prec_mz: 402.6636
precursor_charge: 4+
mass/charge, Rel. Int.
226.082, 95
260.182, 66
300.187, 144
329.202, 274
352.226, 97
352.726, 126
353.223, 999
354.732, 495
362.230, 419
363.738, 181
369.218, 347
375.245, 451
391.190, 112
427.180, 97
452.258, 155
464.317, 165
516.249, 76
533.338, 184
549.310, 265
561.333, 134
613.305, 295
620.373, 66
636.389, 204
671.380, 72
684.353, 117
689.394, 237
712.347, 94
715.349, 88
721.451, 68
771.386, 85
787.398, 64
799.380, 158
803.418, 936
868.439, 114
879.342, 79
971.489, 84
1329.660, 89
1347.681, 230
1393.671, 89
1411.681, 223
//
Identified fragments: b2 (300.19), y3 (369.22), y4-CH4SO (452.26), y4 (516.25), y5-CH4SO (549.31), y5 (613.31)
First choice: R(+6)HSHS(ph)HS(ph)PM(ox)STR(+6)
Match probability: 0.35
Also possible: R(+6)HS(ph)HSHS(ph)PM(ox)STR(+6) - 0.20
Observed mass: 1606.625 Da

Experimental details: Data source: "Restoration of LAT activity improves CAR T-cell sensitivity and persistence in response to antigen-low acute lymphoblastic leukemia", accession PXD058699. Organism: Homo sapiens. Proteolysis was carried out with trypsin. Instrument of acquisition: Q Exactive HF-X. Peaks come from MaxQuant's processed lists, in which most multiply charged fragments are given as 1+.